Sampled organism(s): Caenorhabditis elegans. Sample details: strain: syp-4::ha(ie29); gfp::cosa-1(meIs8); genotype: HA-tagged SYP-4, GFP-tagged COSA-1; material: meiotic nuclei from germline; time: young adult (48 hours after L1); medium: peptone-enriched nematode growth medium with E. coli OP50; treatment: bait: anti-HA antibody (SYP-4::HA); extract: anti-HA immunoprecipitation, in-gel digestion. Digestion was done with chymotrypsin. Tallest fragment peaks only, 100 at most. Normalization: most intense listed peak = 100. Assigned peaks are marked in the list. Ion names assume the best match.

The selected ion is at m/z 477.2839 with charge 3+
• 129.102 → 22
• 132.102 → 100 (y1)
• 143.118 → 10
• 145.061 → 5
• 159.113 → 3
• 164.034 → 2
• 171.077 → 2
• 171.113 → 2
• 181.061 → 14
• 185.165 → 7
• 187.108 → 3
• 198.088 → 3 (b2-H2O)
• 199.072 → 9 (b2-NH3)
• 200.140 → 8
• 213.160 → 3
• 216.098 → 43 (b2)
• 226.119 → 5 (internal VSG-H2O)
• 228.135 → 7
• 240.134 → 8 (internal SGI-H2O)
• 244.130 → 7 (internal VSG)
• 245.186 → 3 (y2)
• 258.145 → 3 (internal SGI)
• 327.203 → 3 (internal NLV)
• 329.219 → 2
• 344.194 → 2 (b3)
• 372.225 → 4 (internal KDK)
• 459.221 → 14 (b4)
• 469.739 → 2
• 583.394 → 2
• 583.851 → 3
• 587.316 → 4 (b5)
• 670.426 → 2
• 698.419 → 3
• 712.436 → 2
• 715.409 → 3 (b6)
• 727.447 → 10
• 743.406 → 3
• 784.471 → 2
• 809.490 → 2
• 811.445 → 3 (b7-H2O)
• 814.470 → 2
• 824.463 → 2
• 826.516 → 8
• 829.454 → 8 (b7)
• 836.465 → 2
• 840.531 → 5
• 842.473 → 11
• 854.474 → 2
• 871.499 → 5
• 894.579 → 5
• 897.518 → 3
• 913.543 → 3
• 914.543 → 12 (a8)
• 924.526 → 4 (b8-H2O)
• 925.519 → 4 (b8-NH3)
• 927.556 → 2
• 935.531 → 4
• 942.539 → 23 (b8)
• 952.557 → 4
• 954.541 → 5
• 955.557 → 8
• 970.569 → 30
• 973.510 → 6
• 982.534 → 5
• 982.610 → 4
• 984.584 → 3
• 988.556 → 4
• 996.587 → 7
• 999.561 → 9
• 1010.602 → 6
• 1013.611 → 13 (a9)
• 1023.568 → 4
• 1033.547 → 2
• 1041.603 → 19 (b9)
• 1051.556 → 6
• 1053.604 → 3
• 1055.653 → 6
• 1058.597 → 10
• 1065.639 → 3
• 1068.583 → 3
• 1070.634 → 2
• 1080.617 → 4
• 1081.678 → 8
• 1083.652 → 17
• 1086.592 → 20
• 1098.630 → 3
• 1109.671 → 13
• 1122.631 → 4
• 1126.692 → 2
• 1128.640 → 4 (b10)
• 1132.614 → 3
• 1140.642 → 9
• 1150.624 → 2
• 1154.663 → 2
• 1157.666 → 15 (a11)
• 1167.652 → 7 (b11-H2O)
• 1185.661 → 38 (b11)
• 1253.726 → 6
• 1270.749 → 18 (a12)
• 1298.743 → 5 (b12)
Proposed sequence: SQKDKKNLVSGIL [99%]
Formula: C62H112N18O20; Calculated mass: 1428.8300 Da; Precursor error: -0.1 ppm; Bond coverage: 11 of 12; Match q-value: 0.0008; Protein: Glutamate dehydrogenase (gdh-1, Q23621); Neutral mass: 1428.830 Da; Stretches of unproven order: S1-Q2